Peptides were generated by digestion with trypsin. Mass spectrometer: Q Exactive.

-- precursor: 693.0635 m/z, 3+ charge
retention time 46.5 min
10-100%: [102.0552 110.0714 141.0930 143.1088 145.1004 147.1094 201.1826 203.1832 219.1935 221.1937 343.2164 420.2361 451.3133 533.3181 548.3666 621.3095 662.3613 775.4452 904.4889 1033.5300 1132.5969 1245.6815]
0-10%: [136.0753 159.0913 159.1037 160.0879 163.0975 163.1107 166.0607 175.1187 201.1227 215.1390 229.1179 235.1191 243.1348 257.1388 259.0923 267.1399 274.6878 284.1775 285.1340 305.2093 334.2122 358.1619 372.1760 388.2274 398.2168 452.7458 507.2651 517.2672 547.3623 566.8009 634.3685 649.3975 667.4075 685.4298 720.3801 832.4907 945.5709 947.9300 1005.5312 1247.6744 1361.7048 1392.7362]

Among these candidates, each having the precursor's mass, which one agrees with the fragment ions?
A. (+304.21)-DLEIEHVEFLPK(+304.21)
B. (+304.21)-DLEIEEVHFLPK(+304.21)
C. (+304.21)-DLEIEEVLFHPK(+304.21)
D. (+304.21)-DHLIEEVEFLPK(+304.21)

C = (+304.21)-DLEIEEVLFHPK(+304.21). Matched b and y ions by option: 8 for A, 11 for B, 16 for C and 4 for D.

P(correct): 0.99
Peak assignments: [(451.3133, "y1"), (548.3666, "y2"), (274.6878, "y2++"), (685.4298, "y3"), (343.2164, "y3++"), (832.4907, "y4"), (945.5709, "y5"), (420.2361, "b1"), (533.3181, "b2"), (662.3613, "b3"), (775.4452, "b4"), (904.4889, "b5"), (1033.5300, "b6"), (1132.5969, "b7"), (1245.6815, "b8"), (1392.7362, "b9"), (634.3685, "a3"), (1005.5312, "a6"), (201.1227, "internal EV-CO"), (229.1179, "internal EV"), (235.1191, "internal HP"), (257.1388, "internal FH-CO"), (259.0923, "internal EE"), (285.1340, "internal FH"), (372.1760, "internal EIE"), (398.2168, "internal LFH"), (102.0552, "Imm-E"), (110.0714, "Imm-H"), (305.2093, "cleaved tag")]